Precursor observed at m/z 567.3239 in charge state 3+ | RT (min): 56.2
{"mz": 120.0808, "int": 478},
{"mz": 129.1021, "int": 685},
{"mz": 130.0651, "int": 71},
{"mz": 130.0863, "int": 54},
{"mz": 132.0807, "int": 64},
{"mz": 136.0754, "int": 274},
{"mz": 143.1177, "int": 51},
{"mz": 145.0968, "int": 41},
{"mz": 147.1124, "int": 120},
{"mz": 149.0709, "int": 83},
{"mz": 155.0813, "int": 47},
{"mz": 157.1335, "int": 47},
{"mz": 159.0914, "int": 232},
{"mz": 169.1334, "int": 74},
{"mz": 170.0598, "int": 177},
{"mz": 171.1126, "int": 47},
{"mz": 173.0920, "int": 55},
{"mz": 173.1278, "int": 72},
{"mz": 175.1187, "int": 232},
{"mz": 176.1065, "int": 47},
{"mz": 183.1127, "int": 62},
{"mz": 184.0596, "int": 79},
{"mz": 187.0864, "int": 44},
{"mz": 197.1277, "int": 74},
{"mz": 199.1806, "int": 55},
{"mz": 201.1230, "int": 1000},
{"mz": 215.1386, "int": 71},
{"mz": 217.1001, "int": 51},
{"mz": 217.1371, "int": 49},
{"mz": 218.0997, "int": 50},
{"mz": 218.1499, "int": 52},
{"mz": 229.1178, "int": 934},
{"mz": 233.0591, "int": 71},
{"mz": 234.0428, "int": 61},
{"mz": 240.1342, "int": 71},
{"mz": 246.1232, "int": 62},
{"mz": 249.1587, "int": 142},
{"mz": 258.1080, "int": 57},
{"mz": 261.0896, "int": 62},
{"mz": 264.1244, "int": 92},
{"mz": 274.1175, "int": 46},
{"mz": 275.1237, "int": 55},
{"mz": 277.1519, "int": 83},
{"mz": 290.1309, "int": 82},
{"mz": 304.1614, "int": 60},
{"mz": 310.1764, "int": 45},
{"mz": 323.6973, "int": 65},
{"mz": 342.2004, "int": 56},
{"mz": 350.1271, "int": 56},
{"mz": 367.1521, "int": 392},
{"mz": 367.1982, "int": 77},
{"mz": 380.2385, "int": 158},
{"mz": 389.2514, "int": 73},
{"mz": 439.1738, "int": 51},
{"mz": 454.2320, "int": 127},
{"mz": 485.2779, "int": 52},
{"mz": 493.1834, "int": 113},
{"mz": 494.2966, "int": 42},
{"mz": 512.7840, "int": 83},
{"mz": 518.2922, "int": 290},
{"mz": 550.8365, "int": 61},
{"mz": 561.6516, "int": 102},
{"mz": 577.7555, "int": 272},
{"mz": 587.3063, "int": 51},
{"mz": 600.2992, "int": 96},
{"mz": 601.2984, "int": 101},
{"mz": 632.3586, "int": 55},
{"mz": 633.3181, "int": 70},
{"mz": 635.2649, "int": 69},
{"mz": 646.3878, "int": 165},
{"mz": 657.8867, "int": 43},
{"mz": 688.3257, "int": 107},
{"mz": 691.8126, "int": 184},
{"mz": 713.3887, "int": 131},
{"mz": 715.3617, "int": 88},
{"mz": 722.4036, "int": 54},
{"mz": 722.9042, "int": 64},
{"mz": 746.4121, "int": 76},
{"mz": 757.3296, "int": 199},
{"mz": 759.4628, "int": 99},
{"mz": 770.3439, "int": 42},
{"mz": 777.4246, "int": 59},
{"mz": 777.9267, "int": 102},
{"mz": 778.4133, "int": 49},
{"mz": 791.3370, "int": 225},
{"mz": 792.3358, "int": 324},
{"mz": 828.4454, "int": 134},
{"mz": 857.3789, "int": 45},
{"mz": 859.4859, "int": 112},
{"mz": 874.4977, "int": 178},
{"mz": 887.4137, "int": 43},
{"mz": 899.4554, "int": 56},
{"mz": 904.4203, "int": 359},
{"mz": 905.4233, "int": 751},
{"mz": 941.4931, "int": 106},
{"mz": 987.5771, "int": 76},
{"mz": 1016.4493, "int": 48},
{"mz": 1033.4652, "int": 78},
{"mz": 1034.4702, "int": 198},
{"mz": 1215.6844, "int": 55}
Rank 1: KQEVDILDLKETLR (prob. 99%)
Modifications: none; Elemental formula: C74H130N20O25; Monoisotopic mass: 1698.9516 Da; Bond coverage: 11 of 13; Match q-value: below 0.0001; From protein: Kinesin-like protein KIF15 (KIF15, Q9NS87); Species: Homo sapiens; Precursor neutral mass: 1698.950 Da; Order taken from the database: K1-Q2, T12-L13
Fragment annotation: 120.0808 = b2-H2O++, 175.1187 = y1+, 240.1342 = b2-NH3+, 323.6973 = y5++, 380.2385 = y6++, 389.2514 = y3+, 485.2779 = b4+, 494.2966 = y8++, 518.2922 = y4+, 550.8365 = y9++, 561.6516 = precursor-NH3+++, 600.2992 = b5+, 646.3878 = y5+, 657.8867 = y11++, 713.3887 = b6+, 722.4036 = y12++, 722.9042 = y12++ M+1, 759.4628 = y6+, 777.4246 = y13-H2O++, 777.9267 = y13-NH3++, 874.4977 = y7+, 941.4931 = b8+, 987.5771 = y8+, 1215.6844 = y10+
Another precursor seems to contribute: VELCSFSGYK, charge 2, m/z 566.77; its peaks: 147.1124 = y1+, 229.1178 = b2+, 310.1764 = y2+, 342.2004 = b3+, 367.1982 = y3+, 454.2320 = y4+, 601.2984 = y5+, 688.3257 = y6+, 791.3370 = y7+, 904.4203 = y8+, 1033.4652 = y9+

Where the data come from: Sample organism: Homo sapiens. The sample: strain: HEK293; material: cell lysate; extract: GFP-Trap affinity pull-down. Peptides were produced with trypsin as the protease. Spectra were recorded on Q Exactive HF-X using HCD fragmentation.